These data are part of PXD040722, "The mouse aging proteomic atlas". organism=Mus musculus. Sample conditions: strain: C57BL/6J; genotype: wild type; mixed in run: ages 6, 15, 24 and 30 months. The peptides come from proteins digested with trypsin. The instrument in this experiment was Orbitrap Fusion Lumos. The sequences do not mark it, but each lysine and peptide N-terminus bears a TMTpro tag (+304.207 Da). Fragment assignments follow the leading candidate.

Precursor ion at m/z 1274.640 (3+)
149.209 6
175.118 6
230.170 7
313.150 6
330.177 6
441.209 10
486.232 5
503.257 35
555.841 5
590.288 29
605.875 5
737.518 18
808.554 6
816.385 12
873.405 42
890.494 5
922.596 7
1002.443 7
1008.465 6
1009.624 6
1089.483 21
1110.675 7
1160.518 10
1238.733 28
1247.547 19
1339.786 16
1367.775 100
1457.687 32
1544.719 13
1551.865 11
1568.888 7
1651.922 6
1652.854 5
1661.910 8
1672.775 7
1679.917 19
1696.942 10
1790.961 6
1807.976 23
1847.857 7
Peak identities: 175.118 y1 | 313.150 internal PSQ | 441.209 internal PSQQ | 486.232 y5-NH3 | 503.257 y5 | 555.841 b5^2 | 590.288 y6 | 737.518 b1 | 808.554 b2 | 816.385 y8 | 873.405 y9 | 922.596 b3 | 1002.443 y10 | 1009.624 b4 | 1089.483 y11 | 1110.675 b5 | 1160.518 y12 | 1238.733 b6 | 1247.547 y13 | 1339.786 a7 | 1367.775 b7 | 1457.687 y15 | 1544.719 y16 | 1551.865 b9 | 1651.922 a10 | 1661.910 b10-H2O | 1672.775 y18 | 1679.917 b10 | 1790.961 b11-NH3 | 1807.976 b11
Proposed peptide: KANSTQEPSQQPASSGASPLSASEGPESPGSSR (99%)
Matched intensity: 89%; Cleavages seen: 22 of 32; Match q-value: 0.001; Protein: PDZ and LIM domain protein 5 (Pdlim5, Q8CI51); Precursor neutral mass: 3820.898 Da; Stretches of unproven order: P8-S9, P12-S15, G16-A17, P19-L20, P26-E27, P29-S32